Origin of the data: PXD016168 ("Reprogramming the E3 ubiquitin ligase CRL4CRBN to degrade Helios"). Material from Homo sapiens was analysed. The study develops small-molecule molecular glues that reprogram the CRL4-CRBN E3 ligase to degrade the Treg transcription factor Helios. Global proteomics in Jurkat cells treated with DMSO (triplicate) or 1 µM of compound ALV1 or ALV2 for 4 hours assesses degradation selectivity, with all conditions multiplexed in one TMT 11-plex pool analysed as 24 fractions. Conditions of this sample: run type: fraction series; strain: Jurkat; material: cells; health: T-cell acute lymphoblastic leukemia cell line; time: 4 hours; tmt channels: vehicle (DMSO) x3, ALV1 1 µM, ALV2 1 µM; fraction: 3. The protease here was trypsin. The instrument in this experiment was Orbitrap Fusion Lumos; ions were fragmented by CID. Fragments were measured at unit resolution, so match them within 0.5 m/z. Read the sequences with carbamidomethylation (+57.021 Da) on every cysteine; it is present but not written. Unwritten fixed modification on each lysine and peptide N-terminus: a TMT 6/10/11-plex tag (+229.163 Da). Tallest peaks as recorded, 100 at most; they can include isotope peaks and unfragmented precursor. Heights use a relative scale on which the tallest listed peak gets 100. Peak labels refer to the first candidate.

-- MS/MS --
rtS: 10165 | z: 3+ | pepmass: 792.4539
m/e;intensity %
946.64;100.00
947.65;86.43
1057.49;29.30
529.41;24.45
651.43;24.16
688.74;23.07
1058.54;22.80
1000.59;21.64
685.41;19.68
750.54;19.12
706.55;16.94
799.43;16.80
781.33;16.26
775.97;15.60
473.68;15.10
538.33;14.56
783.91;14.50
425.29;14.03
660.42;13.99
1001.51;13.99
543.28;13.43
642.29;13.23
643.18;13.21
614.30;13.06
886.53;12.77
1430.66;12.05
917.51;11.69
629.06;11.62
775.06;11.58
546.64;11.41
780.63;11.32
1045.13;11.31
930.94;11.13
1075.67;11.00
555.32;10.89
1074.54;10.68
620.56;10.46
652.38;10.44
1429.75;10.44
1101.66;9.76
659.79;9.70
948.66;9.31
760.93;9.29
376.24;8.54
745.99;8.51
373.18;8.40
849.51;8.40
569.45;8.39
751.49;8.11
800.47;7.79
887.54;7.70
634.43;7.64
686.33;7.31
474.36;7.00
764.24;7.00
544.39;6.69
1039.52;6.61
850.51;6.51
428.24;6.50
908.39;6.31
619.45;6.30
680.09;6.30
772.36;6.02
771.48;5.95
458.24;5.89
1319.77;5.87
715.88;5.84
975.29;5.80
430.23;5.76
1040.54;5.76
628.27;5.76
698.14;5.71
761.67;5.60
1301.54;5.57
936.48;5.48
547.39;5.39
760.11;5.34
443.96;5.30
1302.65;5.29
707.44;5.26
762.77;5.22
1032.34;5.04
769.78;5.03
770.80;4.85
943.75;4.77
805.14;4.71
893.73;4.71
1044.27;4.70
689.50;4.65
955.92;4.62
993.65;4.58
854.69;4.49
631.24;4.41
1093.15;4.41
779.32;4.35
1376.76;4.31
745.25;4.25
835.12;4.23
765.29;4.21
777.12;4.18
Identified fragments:
y3: 425.29
y4: 538.33
y5: 651.43
y6: 750.54
y7: 849.51
y8: 946.64
y9: 1074.54
y11++: 659.79
y12++: 688.74
y17++: 917.51
b2: 428.24
b3: 543.28
b4: 614.30
b5: 685.41
b6: 799.43
b7: 886.53
b8: 1000.59
b9: 1057.49
b12: 1429.75
y5-NH3: 634.43
b9-H2O: 1039.52
b11-H2O++: 642.29
b12-H2O++: 706.55
a6: 771.48
y5 isotope: 652.38
b5 isotope: 686.33
y6 isotope: 751.49
b6 isotope: 800.47
b7 isotope: 887.54
b8 isotope: 1001.51
b9 isotope: 1058.54
Peptide: VVDAANSNGPFQPVVLLHIR
Assignment confidence: 0.99
Mods: only the fixed ones
Calculated monoisotopic mass: 2374.3324 Da
Mass error: +3.1 ppm
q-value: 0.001
Organism: Homo sapiens
Measured neutral mass: 2374.340 Da
Specificity: one end was not made by the enzyme
Stretches of unproven order: V1-V2, P10-F11, H18-R20